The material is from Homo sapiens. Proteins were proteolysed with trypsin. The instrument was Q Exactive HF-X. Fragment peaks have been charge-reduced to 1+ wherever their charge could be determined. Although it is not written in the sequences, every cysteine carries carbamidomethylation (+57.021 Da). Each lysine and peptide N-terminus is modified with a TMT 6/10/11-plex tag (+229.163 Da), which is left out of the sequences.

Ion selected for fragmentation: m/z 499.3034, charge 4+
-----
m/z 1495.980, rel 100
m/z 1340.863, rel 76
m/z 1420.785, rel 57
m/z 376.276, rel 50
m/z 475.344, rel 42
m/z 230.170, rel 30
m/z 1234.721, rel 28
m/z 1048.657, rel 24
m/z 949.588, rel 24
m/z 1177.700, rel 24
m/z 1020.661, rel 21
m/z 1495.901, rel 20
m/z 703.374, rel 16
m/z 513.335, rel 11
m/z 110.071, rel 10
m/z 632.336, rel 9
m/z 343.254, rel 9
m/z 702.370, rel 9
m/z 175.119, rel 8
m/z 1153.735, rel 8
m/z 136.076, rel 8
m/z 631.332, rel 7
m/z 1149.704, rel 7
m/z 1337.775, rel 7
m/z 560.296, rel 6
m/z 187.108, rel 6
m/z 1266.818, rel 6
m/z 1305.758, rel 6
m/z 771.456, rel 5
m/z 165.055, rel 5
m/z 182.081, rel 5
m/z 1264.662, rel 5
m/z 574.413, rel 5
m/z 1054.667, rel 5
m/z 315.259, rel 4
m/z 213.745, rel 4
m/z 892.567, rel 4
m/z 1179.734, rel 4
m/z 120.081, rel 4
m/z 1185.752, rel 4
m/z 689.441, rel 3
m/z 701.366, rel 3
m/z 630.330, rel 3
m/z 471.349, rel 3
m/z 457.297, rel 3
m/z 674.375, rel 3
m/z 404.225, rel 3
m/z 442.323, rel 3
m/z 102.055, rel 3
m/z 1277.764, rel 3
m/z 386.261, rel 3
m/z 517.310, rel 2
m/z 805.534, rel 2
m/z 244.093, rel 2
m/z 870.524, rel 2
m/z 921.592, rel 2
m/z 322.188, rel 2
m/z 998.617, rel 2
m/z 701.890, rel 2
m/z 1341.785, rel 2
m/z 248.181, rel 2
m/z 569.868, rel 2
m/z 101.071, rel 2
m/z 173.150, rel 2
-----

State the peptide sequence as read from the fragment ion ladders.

Since the precursor at m/z 499.3034 has charge 4+, its neutral mass is 1993.184 Da.

The y series is read from the C-terminus and starts from water plus a proton (19.018):
y1 376.276: +357.258 = K(+229.16)
y2 475.344: +99.068 = V
y3 574.413: +99.069 = V
y4 689.441: +115.028 = D
From the end of the y ladder to the whole peptide (MH+): 1304.75 = a gap, left open

b ions read from the N-terminal end; the starting point is a proton (1.007):
b 805.534: +804.527 = a gap, left open
b 892.567: +87.033 = S
b 949.588: +57.021 = G
b 1048.657: +99.069 = V
b 1177.700: +129.043 = E
b 1234.721: +57.021 = G
b 1305.758: +71.037 = A
b 1420.785: +115.027 = D
From the last b ion up to MH+ less water: 555.40 = a gap, left open

Putting the steps together: [gap 804.527]SGVEGADVVK. This is not a full sequence.

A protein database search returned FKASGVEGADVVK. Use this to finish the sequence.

804.527 Da is (+229.16)-FK(+229.16)A, whose residues add up to 804.526.
Calculated mass 1993.182 Da; observed 1993.184 Da.

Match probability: 99%
Identified fragments: 376.276 is y1 | 475.344 is y2 | 574.413 is y3 | 689.441 is y4 | 805.534 is b3 | 892.567 is b4 | 949.588 is b5 | 1048.657 is b6 | 1177.700 is b7 | 1234.721 is b8 | 1305.758 is b9 | 1420.785 is b10 | 701.890 is b10-H2O++ | 921.592 is a5 | 1020.661 is a6 | 1149.704 is a7 | 1277.764 is a9 | 244.093 is internal GAD | 102.055 is Imm-E | 120.081 is Imm-F | 230.170 is tag ion